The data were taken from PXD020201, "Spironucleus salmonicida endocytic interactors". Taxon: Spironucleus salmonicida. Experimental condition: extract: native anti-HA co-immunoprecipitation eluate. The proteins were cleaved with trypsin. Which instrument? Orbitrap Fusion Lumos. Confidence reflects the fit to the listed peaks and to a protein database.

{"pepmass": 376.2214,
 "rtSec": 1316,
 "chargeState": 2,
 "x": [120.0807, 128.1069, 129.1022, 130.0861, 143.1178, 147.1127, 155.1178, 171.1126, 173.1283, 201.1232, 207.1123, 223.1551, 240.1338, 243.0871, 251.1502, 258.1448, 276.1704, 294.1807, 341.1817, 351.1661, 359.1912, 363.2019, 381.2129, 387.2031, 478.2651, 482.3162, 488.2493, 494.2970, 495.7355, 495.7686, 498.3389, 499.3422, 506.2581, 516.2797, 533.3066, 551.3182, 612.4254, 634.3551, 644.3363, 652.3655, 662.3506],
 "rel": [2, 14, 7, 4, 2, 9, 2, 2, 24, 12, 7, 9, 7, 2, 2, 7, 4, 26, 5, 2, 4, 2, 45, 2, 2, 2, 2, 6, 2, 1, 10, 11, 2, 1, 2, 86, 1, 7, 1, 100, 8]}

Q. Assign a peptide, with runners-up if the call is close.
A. VTGISFK
Match probability: 99%

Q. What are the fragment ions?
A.
147.1127  y1
294.1807  y2
381.2129  y3
494.2970  y4
551.3182  y5
652.3655  y6
201.1232  b2
258.1448  b3
129.1022  y1-H2O
130.0861  y1-NH3
276.1704  y2-H2O
363.2019  y3-H2O
533.3066  y5-H2O
634.3551  y6-H2O
240.1338  b3-H2O
173.1283  a2
143.1178  int GI-CO
171.1126  int GI
359.1912  int TGIS
120.0807  imm(F)